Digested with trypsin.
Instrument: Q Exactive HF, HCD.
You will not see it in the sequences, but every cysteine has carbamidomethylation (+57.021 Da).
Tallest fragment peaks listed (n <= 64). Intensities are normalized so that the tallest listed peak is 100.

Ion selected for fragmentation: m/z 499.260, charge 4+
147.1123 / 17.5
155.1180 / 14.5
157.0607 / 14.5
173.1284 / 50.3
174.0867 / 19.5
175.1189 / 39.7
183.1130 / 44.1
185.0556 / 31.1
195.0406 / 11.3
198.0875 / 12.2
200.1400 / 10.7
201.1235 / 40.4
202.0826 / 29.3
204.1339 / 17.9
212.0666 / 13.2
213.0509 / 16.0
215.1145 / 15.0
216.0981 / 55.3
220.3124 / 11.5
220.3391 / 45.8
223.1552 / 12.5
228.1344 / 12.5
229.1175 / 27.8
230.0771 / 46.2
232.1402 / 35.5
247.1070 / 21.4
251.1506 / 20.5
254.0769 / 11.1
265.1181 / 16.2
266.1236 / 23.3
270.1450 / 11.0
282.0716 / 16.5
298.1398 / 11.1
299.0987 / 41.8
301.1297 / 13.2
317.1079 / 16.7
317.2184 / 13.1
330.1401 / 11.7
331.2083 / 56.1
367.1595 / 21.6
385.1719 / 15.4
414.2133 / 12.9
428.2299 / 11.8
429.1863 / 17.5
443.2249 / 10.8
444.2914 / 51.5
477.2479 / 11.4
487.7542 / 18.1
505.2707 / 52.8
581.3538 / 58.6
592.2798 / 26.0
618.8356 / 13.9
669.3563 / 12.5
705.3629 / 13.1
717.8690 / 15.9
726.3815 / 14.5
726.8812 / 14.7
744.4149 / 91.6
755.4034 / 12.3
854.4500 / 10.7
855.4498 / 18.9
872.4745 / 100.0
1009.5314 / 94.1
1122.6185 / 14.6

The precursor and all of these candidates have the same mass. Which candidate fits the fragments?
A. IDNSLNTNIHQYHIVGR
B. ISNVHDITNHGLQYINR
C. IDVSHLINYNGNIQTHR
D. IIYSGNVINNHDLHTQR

Chosen: A (IDNSLNTNIHQYHIVGR). Compare the matched b and y ions: 14 for A, 3 for B, 2 for C and 1 for D.

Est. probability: 0.99
Fragment ions: int. NS-CO at 174.0867 | y1 at 175.1189 | int. NT-H2O at 198.0875 | int. LN-CO at 200.1400 | a2 at 201.1235 | int. NS at 202.0826 | y2-NH3 at 215.1145 | int. NT at 216.0981 | int. IH-CO at 223.1552 | int. LN at 228.1344 | b2 at 229.1175 | int. DN at 230.0771 | y2 at 232.1402 | int. IH at 251.1506 | int. HQ at 266.1236 | int. DNS-H2O at 299.0987 | int. YH at 301.1297 | int. DNS at 317.1079 | int. NTN at 330.1401 | y3 at 331.2083 | int. YHI at 414.2133 | y7-NH3^2 at 428.2299 | int. HQY at 429.1863 | int. LNTN at 443.2249 | y4 at 444.2914 | y8^2 at 505.2707 | y5 at 581.3538 | y10^2 at 618.8356 | y11^2 at 669.3563 | y12-NH3^2 at 717.8690 | y12^2 at 726.3815 | y12^2+i at 726.8812 | y6 at 744.4149 | y7-NH3 at 855.4498 | y7 at 872.4745 | y8 at 1009.5314 | y9 at 1122.6185